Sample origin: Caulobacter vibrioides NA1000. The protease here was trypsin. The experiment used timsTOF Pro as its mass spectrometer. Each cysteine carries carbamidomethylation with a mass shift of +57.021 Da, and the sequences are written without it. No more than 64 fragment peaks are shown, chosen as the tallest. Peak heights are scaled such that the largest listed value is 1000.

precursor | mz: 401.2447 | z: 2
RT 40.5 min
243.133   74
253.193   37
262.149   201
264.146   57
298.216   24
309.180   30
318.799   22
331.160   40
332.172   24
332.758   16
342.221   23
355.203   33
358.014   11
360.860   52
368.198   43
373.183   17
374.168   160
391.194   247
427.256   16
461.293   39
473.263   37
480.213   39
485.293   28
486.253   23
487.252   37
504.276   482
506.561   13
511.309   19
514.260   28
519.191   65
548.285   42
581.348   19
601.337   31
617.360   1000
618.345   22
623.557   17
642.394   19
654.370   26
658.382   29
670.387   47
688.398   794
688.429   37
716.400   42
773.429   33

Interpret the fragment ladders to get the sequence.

The precursor m/z of 401.2447 at charge 2+ translates to a neutral mass of 800.475 Da.

Start at 19.018 (water plus a proton) and follow the y series from the C-terminus:
y2 262.149: +243.131 = possibly D + K, or R + S (order not shown)
y3 391.194: +129.045 = E
y4 504.276: +113.082 = L/I
y5 617.360: +113.084 = L/I
y6 688.398: +71.038 = A
From: last y ion; to: whole peptide (MH+); difference: 113.08 = L/I

Partial sequence: LALLE{243.131}. Leu and Ile weigh the same, so both are written L.

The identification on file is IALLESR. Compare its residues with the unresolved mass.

243.131 Da is SR, whose residues add up to 243.133.
Peptide mass: 800.476 Da (calculated).

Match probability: 98%
Labelled peaks: y2+ (262.15) | y3+ (391.19) | y4+ (504.28) | y5+ (617.36) | y5++ (309.18) | y6+ (688.40) | b3+ (298.22) | y3-H2O+ (373.18) | y3-NH3+ (374.17) | y4-NH3+ (487.25) | y6-H2O+ (670.39) | internal LE (243.13) | internal ALLE (427.26)